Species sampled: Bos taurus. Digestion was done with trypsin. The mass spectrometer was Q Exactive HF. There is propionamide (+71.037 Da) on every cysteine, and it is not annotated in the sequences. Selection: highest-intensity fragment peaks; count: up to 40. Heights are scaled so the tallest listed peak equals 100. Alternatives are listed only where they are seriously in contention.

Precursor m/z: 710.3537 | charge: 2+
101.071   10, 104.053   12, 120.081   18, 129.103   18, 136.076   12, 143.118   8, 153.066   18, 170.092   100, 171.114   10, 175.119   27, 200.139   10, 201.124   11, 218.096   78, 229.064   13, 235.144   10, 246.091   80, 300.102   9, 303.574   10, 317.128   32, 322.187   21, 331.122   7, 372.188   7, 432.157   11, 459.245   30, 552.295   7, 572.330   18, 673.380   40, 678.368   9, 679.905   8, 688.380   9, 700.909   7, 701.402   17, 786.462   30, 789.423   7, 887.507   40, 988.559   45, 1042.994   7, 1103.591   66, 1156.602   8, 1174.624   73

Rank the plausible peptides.
NMADTTLTLHFR
Assignment confidence: firm

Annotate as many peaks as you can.
175.119 y1 +R
322.187 y2 +F
459.245 y3 +H
572.330 y4 +L
673.380 y5 +T
786.462 y6 +L
887.507 y7 +T
988.559 y8 +T
1103.591 y9 +D
552.295 y9^2
1174.624 y10 +A
246.091 b2 +NM
317.128 b3 +A
432.157 b4 +D
1156.602 y10-H2O
229.064 b2-NH3
300.102 b3-NH3
218.096 a2
104.053 Imm-M
120.081 Imm-F

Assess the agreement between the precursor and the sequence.
-3.4 ppm, based on a calculated m/z of 710.3561.